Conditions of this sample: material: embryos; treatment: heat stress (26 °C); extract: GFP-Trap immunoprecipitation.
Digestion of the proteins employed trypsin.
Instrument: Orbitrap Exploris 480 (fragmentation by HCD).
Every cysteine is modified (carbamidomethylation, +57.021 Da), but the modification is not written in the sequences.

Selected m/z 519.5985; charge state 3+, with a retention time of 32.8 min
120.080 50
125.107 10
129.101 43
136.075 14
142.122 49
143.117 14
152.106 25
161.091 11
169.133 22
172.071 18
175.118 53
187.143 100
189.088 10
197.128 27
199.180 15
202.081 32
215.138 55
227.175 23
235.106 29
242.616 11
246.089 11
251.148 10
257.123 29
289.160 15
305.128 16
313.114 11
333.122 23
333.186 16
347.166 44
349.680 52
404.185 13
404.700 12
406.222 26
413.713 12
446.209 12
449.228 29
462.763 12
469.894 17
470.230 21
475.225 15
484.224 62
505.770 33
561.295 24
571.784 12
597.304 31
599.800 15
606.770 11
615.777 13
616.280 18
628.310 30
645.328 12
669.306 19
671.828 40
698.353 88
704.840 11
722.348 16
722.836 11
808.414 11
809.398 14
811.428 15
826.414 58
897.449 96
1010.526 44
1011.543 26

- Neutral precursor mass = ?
  In daltons, 1555.774, from (m/z − 1.00728) × 3.

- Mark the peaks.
  y1+ +R	175.118
y3+ +GD	347.166
y4+ +H	484.224
y4++	242.616
y5+ +L	597.304
y6+ +T	698.353
y6++	349.680
y7+ +Q	826.414
y7++	413.713
y8+ +A	897.449
y8++	449.228
y9+ +L	1010.526
y9++	505.770
y11++ +GM	599.800
y12++ +G	628.310
y13++ +S	671.828
y14++ +T	722.348
b2+ +LT	215.138
y7-H2O++	404.700
b2-H2O+	197.128
a2+	187.143
internal-TS-CO	161.091
internal-TS	189.088
internal-SGG	202.081
internal-GGM	246.089
internal-LH	251.148
internal-SGGM	333.122

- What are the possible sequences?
  LTSGGMLAQTLHGDR, high, 99%

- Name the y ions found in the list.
  y1, y3, y4, y5, y6, y7, y8, y9, y11, y12, y13 and y14.

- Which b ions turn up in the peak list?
  b2.